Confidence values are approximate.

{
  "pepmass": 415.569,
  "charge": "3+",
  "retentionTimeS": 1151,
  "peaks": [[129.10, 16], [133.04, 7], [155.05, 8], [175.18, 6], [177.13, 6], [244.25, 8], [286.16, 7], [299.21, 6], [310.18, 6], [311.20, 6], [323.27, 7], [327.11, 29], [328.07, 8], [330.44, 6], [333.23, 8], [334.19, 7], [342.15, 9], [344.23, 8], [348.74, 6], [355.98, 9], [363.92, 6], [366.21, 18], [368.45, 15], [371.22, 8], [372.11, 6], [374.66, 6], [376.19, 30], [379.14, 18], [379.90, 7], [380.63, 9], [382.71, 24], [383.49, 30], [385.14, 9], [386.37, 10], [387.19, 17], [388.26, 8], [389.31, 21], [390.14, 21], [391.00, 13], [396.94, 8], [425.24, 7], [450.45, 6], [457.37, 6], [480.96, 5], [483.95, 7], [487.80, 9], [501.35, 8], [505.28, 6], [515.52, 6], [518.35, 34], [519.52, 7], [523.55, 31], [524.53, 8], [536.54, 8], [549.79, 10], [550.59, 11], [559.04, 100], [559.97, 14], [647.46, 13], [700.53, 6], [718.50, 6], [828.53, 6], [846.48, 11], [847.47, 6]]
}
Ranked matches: {"KAAKQAEELTR": 0.99}
Modifications: none; Molecular formula: C52H93N17O18; Calculated monoisotopic mass: 1243.6884 Da; Bonds covered: 9 of 10; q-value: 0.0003; From protein: DNA gyrase subunit B (gyrB, D4GZ01); Protein positions: 388-398; Neutral mass: 1243.685 Da; Residues whose order the peaks leave open: L9-T10
Assigned peaks:
| m/z | ion |
|---|---|
| 175.18 | y1 |
| 389.31 | y3 |
| 487.80 | y8++ |
| 501.35 | y4-NH3 |
| 518.35 | y4 |
| 519.52 | y4 isotope |
| 523.55 | y9++ |
| 559.04 | y10++ |
| 647.46 | y5 |
| 718.50 | y6 |
| 846.48 | y7 |
| 847.47 | y7 isotope |

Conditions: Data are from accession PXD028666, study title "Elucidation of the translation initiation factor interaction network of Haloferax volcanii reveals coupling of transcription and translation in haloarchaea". The sample was taken from Haloferax volcanii. Recorded for this sample: material: cytoplasmic extract, nickel affinity eluate; extract: His6-tag co-affinity isolation, tryptic digest. The peptides come from proteins digested with trypsin. The mass spectrometer used was LTQ Orbitrap Velos, with CID as the fragmentation method. The fragment scans are low resolution (about ±0.5 m/z).